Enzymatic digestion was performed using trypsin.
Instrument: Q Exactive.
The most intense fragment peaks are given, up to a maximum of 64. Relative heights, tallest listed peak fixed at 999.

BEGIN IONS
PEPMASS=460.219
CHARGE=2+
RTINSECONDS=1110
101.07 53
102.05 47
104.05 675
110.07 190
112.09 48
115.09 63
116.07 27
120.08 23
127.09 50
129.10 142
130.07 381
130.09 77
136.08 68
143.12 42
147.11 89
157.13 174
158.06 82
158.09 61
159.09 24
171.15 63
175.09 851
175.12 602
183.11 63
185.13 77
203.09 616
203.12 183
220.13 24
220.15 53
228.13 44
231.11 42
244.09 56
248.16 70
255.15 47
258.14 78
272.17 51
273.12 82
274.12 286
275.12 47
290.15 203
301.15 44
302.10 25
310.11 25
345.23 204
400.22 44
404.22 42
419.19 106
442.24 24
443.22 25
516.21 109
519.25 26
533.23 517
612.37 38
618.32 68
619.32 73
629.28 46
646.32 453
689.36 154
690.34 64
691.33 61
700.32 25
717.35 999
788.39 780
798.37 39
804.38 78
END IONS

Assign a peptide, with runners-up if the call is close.
MAALNEDR
Match confidence: 0.99

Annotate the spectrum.
ion	m/z
imm. E	102.05
imm. M	104.05
imm. R-NH3	112.09
internal-AL-CO	157.13
y1-NH3	158.09
a2	175.09
y1	175.12
internal-AL	185.13
b2	203.09
internal-LN	228.13
internal-NE	244.09
y2-NH3	273.12
b3	274.12
y2	290.15
y3	419.19
y4-NH3	516.21
y4	533.23
y5	646.32
y6-NH3	700.32
y6	717.35
y7	788.39

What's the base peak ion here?
It is y6 at m/z 717.35: the last 6 residues (ALNEDR), charge 1+.